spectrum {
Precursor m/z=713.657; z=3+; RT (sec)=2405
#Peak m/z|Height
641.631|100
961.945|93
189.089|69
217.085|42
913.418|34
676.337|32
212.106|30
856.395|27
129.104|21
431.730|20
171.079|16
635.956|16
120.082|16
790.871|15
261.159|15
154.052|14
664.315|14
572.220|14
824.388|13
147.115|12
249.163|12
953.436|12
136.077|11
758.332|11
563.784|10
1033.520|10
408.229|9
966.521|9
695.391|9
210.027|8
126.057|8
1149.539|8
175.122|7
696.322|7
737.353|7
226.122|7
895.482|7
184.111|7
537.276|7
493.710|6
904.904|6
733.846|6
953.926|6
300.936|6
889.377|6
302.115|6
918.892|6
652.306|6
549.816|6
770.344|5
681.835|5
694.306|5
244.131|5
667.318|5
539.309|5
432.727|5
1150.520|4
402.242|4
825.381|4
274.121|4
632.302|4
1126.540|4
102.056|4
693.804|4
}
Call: SEPNMNDERELSAEEFNK - high
Calculated mass: 2137.9222 Da
Matched intensity: 65%
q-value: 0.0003
Neutral mass: 2137.949 Da
Stretches of unproven order: S1-E2, E8-L11, A13-E14
Assignments:
Imm-E 102.06
Imm-F 120.08
y1-H2O 129.10
y1 147.12
internal-PN-CO 184.11
a2 189.09
internal-PN 212.11
b2 217.09
y2-NH3 244.13
y2 261.16
y3 408.23
y4 537.28
internal-PNMND 572.22
y16 3+ 641.63
y11 2+ 676.34
y12 2+ 733.85
y6 737.35
y13 2+ 790.87
y7 824.39
y14 2+ 856.40
y15-NH3 2+ 904.90
y15 2+ 913.42
y16-NH3 2+ 953.44
y16 2+ 961.95

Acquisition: Experimental condition: material: bacterial cells; medium: meat simulation medium; time: exponential growth phase. Proteins were cut into peptides with trypsin. Acquired on Q Exactive HF-X with HCD.